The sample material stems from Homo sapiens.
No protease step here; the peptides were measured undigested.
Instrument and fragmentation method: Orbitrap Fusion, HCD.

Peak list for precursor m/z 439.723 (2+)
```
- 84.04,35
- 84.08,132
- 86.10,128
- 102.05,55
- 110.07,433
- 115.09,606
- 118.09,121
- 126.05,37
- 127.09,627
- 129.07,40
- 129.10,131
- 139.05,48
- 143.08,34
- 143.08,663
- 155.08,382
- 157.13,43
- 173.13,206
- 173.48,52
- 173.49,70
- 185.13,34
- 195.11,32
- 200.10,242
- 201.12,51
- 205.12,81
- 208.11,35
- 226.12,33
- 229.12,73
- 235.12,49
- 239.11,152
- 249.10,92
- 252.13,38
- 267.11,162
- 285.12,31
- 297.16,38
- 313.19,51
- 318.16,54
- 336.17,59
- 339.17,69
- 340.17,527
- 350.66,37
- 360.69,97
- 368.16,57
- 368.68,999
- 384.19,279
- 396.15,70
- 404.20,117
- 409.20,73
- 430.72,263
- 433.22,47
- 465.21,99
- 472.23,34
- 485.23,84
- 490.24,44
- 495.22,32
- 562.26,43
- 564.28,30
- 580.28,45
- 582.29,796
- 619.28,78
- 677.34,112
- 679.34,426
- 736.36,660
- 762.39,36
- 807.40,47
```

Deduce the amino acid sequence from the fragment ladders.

Neutral precursor mass: 877.431 Da, from m/z 439.723 at charge 2+.

Starting from water plus a proton (19.018), the y series reads from the C-terminus:
y1 118.09: +99.07 = V
y3 384.19: +266.10 = a gap, perhaps E + H
y4 485.23: +101.04 = T
y5 582.29: +97.06 = P
y6 679.34: +97.05 = P
y7 736.36: +57.02 = G
y8 807.40: +71.04 = A
What remains between the final y ion and the whole peptide (MH+)? 71.04 = A

b series read N-terminus first; origin at a proton (1.007):
b2 143.08: +142.07 = perhaps A + A
b3 200.10: +57.02 = G
b4 297.16: +97.06 = P

Together the steps give AAGPPT[266.10]V, with each open stretch written as its mass.

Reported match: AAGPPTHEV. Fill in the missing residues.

Gap 266.10 -> HE (266.102)
The peptide's calculated mass is 877.429 Da.

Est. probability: 99%
Peak labels: 368.68 y7++; 582.29 y5; 143.08 b2; 736.36 y7; 127.09 int GP-CO; 115.09 a2; 340.17 y6++; 110.07 immonium H; 679.34 y6; 155.08 int GP; 384.19 y3; 430.72 p-H2O++; 200.10 b3; 267.11 int HE; 239.11 int TH; 118.09 y1; 404.20 y8++; 465.21 int PTHE; 249.10 int HE-H2O; 485.23 y4; 229.12 y2-H2O; 336.17 int PTH; 368.16 int THE; 102.05 immonium E; 318.16 int PTH-H2O; 807.40 y8; 433.22 int PPTH; 562.26 int PPTHE; 129.07 int AG; 252.13 int GPP; 297.16 b4; 84.04 immonium E-H2O; 226.12 int AGP; 195.11 int PP; 564.28 y5-H2O